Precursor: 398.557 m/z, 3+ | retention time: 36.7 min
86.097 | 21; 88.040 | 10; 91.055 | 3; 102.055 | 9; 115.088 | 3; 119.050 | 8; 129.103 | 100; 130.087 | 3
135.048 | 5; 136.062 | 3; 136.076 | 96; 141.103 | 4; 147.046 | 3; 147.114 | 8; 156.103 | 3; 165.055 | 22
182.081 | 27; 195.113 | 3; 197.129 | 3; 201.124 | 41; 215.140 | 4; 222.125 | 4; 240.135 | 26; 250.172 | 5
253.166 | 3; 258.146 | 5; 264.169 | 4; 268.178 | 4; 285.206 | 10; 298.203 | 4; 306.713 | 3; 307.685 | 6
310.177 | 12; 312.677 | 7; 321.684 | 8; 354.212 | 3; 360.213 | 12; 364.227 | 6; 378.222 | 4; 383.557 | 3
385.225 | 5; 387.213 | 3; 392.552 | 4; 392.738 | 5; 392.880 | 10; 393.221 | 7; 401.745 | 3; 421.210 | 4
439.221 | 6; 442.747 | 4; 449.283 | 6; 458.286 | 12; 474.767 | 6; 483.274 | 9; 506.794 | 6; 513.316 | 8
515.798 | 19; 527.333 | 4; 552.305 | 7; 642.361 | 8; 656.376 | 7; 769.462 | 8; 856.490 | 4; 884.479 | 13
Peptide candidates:
1. DIRKELEKY	0.99
Molecular formula: C53H88N14O17
Intensity explained: 57%
Bonds covered: 8 of 8
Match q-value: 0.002
Source protein: Tubulinyl-Tyr carboxypeptidase 2 (VASH2, Q86V25)
Protein's organism: Homo sapiens
Measured neutral mass: 1192.649 Da
Ions assigned:
86.097 | 21 = imm. L/I; 88.040 | 10 = a1; 91.055 | 3 = none; 102.055 | 9 = imm. E; 115.088 | 3 = none; 119.050 | 8 = none; 129.103 | 100 = none; 130.087 | 3 = none
135.048 | 5 = none; 136.062 | 3 = none; 136.076 | 96 = imm. Y; 141.103 | 4 = none; 147.046 | 3 = none; 147.114 | 8 = none; 156.103 | 3 = none; 165.055 | 22 = none
182.081 | 27 = y1; 195.113 | 3 = none; 197.129 | 3 = none; 201.124 | 41 = a2; 215.140 | 4 = none; 222.125 | 4 = none; 240.135 | 26 = KE-H2O internal; 250.172 | 5 = none
253.166 | 3 = none; 258.146 | 5 = KE internal; 264.169 | 4 = none; 268.178 | 4 = none; 285.206 | 10 = RK internal; 298.203 | 4 = none; 306.713 | 3 = none; 307.685 | 6 = none
310.177 | 12 = y2; 312.677 | 7 = b5-H2O^2; 321.684 | 8 = b5^2; 354.212 | 3 = none; 360.213 | 12 = y8^3; 364.227 | 6 = none; 378.222 | 4 = b6^2; 383.557 | 3 = none
385.225 | 5 = b3; 387.213 | 3 = none; 392.552 | 4 = precursor-H2O^3; 392.738 | 5 = none; 392.880 | 10 = precursor-NH3^3; 393.221 | 7 = none; 401.745 | 3 = none; 421.210 | 4 = y3-H2O
439.221 | 6 = y3; 442.747 | 4 = b7^2; 449.283 | 6 = none; 458.286 | 12 = none; 474.767 | 6 = y7-NH3^2; 483.274 | 9 = y7^2; 506.794 | 6 = b8^2; 513.316 | 8 = b4
515.798 | 19 = none; 527.333 | 4 = IRKE internal; 552.305 | 7 = y4; 642.361 | 8 = b5; 656.376 | 7 = none; 769.462 | 8 = none; 856.490 | 4 = a7; 884.479 | 13 = b7

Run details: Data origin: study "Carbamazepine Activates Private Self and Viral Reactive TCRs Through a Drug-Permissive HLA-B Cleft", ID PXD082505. Derived from Homo sapiens. Conditions of this sample: strain: 721.221 B-lymphoblastoid cell line (monoallelic HLA); material: cells; genotype: HLA-B*15:02; treatment: no drug; extract: HLA class I-bound peptides (W6/32 immunoprecipitation, acid elution). Data were acquired on peptides that had not been treated with a protease. Precursors were fragmented using HCD; instrument: Orbitrap Fusion.